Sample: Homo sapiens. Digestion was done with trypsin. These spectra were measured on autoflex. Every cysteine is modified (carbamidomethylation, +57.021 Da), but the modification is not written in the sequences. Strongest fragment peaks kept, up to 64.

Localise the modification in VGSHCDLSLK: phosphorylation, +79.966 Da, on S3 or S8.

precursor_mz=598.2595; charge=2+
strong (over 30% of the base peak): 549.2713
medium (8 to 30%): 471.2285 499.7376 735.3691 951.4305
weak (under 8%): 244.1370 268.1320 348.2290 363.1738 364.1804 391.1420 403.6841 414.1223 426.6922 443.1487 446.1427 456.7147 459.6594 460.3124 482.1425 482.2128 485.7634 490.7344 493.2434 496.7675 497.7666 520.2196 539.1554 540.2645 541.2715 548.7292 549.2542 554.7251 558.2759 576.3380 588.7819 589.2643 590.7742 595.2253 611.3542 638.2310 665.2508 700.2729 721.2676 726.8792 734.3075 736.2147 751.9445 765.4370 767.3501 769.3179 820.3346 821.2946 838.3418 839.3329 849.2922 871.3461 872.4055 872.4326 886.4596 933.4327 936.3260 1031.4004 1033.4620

Ion evidence (y6 at 735.3691, b6 at 736.2147 and y7 at 872.4326) fits S3, not S8. So it is S3: VGS[Phospho]HCDLSLK.

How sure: near certain
Peak labels: 363.17 (b4-H3PO4), 443.15 (b4-H2O), 459.66 (b8-H2O++), 460.31 (y4), 471.23 (y8-H3PO4++), 499.74 (y9-H3PO4++), 520.22 (y8++), 548.73 (y9++), 549.27 (parent-H3PO4++), 589.26 (parent-H2O++), 638.23 (b6-H3PO4), 735.37 (y6), 736.21 (b6), 838.34 (b8-H3PO4), 849.29 (b7), 872.43 (y7), 936.33 (b8), 951.43 (b9-H3PO4), 1031.40 (b9-H2O)